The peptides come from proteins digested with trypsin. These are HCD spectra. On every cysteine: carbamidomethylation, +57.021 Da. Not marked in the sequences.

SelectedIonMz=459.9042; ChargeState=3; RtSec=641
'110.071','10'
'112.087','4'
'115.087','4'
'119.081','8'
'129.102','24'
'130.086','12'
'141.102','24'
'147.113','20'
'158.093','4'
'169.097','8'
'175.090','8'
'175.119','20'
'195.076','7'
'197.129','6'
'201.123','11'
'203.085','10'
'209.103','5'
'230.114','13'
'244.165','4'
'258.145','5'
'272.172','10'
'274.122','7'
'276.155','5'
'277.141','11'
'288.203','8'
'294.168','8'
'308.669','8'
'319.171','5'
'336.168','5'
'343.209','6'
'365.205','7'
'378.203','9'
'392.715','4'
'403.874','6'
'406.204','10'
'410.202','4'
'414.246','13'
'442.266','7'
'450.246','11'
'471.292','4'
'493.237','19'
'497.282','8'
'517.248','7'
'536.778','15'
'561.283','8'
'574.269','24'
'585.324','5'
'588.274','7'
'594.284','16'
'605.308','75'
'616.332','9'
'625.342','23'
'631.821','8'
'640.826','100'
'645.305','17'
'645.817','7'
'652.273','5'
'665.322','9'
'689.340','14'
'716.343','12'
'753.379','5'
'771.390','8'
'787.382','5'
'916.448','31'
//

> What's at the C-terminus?
R (arginine).

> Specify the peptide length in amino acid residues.
14 residues long.

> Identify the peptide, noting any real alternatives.
PAHRPGPATSSSGR [secure]

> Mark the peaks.
y13^2 (640.83), y12^2 (605.31), y10 (916.45), a2 (141.10), y1 (175.12), y5 (493.24), y6 (594.28), y11^2 (536.78), y4 (406.20), imm(H) (110.07), y7 (665.32), b6 (616.33), b2 (169.10), b6^2 (308.67), int HR (294.17), y13-H2O^2 (631.82), int AHR (365.21), y12^3 (403.87), int AH (209.10), y3 (319.17), imm(R-NH3) (112.09), b8^2 (392.72), y1-NH3 (158.09), y9^2 (410.20)